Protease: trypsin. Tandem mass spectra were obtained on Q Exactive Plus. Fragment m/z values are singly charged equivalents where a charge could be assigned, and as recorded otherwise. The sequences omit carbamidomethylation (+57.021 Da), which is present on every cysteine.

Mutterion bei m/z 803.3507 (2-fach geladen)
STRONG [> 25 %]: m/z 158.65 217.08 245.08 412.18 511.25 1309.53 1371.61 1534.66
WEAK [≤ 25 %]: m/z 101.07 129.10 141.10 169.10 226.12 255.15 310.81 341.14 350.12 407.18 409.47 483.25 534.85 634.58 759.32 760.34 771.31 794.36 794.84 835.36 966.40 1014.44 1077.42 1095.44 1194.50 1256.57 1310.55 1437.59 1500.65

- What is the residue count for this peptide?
  Peptide length = 14 residues.

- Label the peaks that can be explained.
  immonium Q (101.07); a2 (141.10); b2 (169.10); y2-H2O (217.08); PQ internal (226.12); ED internal (245.08); PQD internal (341.14); y3 (350.12); b4 (412.18); a5 (483.25); b5 (511.25); y13-NH3^2 (759.32); p-H2O^2 (794.36); p-NH3^2 (794.84); y7 (835.36); y8 (966.40); b9 (1014.44); y9-H2O (1077.42); y9 (1095.44); y10 (1194.50); b11 (1256.57); y11 (1309.53); b12 (1371.61); y12 (1437.59); b13 (1500.65); y13 (1534.66)

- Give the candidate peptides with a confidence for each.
  APQDVEMKDLEDES
Estimated probability: 0.99
Competing matches: none close

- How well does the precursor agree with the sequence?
  The mass error is -0.5 ppm, as the calculated m/z is 803.3511.

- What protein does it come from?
  Uncharacterized protein C11orf98 (C11orf98, E9PRG8), residues 110 to 123.